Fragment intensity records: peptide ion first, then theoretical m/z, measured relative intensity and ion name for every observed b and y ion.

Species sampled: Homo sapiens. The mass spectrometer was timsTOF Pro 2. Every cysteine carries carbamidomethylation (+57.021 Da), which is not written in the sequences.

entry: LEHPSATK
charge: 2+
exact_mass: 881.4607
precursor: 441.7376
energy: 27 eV
mzs: [243.13,248.16,380.19,406.23,503.28,635.31,640.34,736.36,769.38]
intensities: [35,80,51,28,100,55,48,24,45]
annotation: ["b(2)","y(2)","b(3)","y(4)","y(5)","b(6)","y(6)","b(7)","y(7)"]

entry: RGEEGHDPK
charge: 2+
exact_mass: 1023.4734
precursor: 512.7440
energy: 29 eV
mzs: [244.17,343.17,359.19,472.22,529.24,553.27,666.30,781.32]
intensities: [40,12,8,12,17,9,2,100]
annotation: ["y(2)","b(3)","y(3)","b(4)","b(5)","y(5)","b(6)","b(7)"]

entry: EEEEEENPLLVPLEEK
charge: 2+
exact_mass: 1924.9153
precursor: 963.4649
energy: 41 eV
mzs: [259.09,276.16,388.14,405.20,517.18,615.33,646.22,714.40,775.26,827.49,889.31,986.36,1037.62,1099.44,1151.67,1212.53,1280.71,1311.60]
intensities: [32,30,26,6,27,100,14,16,32,16,23,16,15,26,15,13,14,38]
annotation: ["b(2)","y(2)","b(3)","y(3)","b(4)","y(5)","b(5)","y(6)","b(6)","y(7)","b(7)","b(8)","y(9)","b(9)","y(10)","b(10)","y(11)","b(11)"]

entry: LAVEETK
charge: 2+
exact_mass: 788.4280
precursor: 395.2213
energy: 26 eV
mzs: [248.16,284.20,377.20,413.24,506.25,605.31,676.35]
intensities: [47,15,54,7,81,58,100]
annotation: ["y(2)","b(3)","y(3)","b(4)","y(4)","y(5)","y(6)"]

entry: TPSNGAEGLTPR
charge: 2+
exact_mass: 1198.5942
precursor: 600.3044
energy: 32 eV
mzs: [272.17,286.14,373.22,400.18,457.20,486.30,528.24,543.32,657.28,672.37,743.40,800.43,914.47,1001.50]
intensities: [83,70,78,18,87,18,88,77,43,53,100,58,60,22]
annotation: ["y(2)","b(3)","y(3)","b(4)","b(5)","y(4)","b(6)","y(5)","b(7)","y(6)","y(7)","y(8)","y(9)","y(10)"]

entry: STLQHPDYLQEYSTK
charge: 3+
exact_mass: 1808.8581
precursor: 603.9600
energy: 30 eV
mzs: [573.77,656.81,738.34,754.85,755.36,811.40,861.92,1146.53]
intensities: [34,14,17,65,100,69,25,25]
annotation: ["y(9)++","b(11)++","b(12)++","y(12)++","y(6)","y(13)++","y(14)++","y(9)"]